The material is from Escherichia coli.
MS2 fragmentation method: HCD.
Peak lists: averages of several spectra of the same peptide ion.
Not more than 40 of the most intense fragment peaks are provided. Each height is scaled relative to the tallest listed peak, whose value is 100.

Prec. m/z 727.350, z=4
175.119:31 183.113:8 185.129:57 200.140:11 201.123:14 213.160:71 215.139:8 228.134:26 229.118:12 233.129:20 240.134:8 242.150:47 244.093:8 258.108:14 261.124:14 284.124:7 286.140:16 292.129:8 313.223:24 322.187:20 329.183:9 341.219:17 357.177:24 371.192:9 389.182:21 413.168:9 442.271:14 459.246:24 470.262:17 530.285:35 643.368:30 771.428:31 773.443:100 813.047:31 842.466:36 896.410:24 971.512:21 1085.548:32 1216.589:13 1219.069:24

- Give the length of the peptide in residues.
  Residues: 25.

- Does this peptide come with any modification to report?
  No, none.

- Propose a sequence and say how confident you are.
  IAGVEPYQEKPGEEYMNEAQLAHFR, probability 99%

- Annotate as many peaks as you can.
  {"185.129": "b2", "242.150": "b3", "842.466": "y7", "530.285": "y4", "1085.548": "y9", "771.428": "y6", "813.047": "y20(3+)", "175.119": "y1", "643.368": "y5", "228.134": "internal AGV", "357.177": "internal AGVE", "896.410": "y15(2+)", "313.223": "a4", "459.246": "y3", "1219.069": "y20(2+)", "971.512": "y8", "389.182": "internal PYQ", "233.129": "internal PY-28", "322.187": "y2", "341.219": "b4", "470.262": "b5", "286.140": "internal GVE", "442.271": "a5", "201.123": "internal VE-28", "258.108": "internal QE", "261.124": "internal PY", "1216.589": "y10", "229.118": "internal VE", "413.168": "internal PGEE", "292.129": "internal YQ", "244.093": "internal NE", "284.124": "internal PGE"}

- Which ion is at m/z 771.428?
  That's y6 at m/z 771.428, in other words the last 6 residues (QLAHFR), charge 1+.